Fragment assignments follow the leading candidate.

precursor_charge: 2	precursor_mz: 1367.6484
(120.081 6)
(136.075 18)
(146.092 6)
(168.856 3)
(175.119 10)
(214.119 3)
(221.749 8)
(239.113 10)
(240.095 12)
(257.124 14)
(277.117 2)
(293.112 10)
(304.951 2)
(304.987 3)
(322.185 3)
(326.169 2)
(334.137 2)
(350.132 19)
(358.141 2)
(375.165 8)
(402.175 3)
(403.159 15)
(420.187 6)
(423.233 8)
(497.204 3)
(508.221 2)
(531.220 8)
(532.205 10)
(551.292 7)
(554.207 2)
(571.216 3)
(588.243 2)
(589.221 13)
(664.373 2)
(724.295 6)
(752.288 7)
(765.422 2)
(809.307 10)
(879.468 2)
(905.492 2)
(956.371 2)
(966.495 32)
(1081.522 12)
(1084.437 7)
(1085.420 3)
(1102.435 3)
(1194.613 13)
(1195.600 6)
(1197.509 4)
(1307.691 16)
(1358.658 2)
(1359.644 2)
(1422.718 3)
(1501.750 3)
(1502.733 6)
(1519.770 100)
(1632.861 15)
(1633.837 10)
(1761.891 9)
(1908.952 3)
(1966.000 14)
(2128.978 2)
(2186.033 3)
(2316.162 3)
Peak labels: 175.12: y1, 322.19: y2, 423.23: y3, 551.29: y4, 664.37: y5, 765.42: y6, 879.47: y7, 966.50: y8, 1081.52: y9, 1194.61: y10, 1307.69: y11, 1422.72: y12, 1519.77: y13, 1632.86: y14, 1761.89: y15, 1908.95: y16, 1966.00: y17, 257.12: b2, 420.19: b3, 1102.44: b9, 1501.75: y13-H2O, 1502.73: y13-NH3, 239.11: b2-H2O, 240.10: b2-NH3, 402.18: b3-H2O, 403.16: b3-NH3, 531.22: b4-H2O, 532.21: b4-NH3, 588.24: b5-H2O, 589.22: b5-NH3, 752.29: b6-NH3, 809.31: b7-NH3, 956.37: b8-NH3, 1084.44: b9-H2O, 1085.42: b9-NH3, 1197.51: b10-H2O, 1358.66: p-H2O++, 277.12: int. FE, 293.11: int. YE, 326.17: int. IPD, 334.14: int. GFE, 350.13: int. YEG, 497.20: int. YGFE, 120.08: imm(F), 136.08: imm(Y)
Likeliest peptide: QQYEGYGFEIPDILDSNTLQTFR
Estimated probability: 0.99
Runners-up: none found
Modifications: none
Theoretical neutral mass: 2733.2922 Da
Precursor mass error: -3.6 ppm
Explained intensity: 86%
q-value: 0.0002
Protein: Translation machinery-associated protein 16 (Tma16, Q9CR02)
Position in protein: 122-144
Organism: Mus musculus
Neutral mass: 2733.282 Da
Order taken from the database: E4-Y6

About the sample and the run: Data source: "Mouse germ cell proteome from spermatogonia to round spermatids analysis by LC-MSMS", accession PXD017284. Source organism: Mus musculus. Experimental condition: material: male germ cells; fraction: fraction 3. Protease used: trypsin. Peptides were fragmented with HCD and the spectra were recorded on Q Exactive HF.